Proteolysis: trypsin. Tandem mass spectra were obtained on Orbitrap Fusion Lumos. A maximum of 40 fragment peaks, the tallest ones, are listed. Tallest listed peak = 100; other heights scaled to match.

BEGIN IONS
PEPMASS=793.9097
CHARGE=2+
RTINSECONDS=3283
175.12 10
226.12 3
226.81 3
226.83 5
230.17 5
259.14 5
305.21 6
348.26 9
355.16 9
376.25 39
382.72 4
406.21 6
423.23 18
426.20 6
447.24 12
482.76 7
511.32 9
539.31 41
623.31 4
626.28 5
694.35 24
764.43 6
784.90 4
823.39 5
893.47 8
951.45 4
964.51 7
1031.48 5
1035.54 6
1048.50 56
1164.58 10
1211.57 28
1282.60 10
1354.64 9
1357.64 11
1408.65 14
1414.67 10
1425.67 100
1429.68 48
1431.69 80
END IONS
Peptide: (+304.21)-AYPQEAAEFTR (secure)
Modifications: a TMTpro tag on the N-terminus
Theoretical neutral mass: 1585.8061 Da
Matched intensity: 51%
Precursor neutral mass: 1585.805 Da
Residues whose order the peaks leave open: F9-T10
Assigned peaks:
175.12 y(1) +R
423.23 y(3) +FT
623.31 y(5) +AE
694.35 y(6) +A
823.39 y(7) +E
951.45 y(8) +Q
1048.50 y(9) +P
1211.57 y(10) +Y
376.25 b(1) +(+304.21)-A
539.31 b(2) +Y
764.43 b(4) +PQ
893.47 b(5) +E
964.51 b(6) +A
1035.54 b(7) +A
1164.58 b(8) +E
259.14 y(2)-NH3
406.21 y(3)-NH3
1031.48 y(9)-NH3
348.26 a(1)
511.32 a(2)
784.90 parent-H2O++
226.12 int. PQ
355.16 int. PQE
426.20 int. PQEA
626.28 int. PQEAAE
305.21 intact tag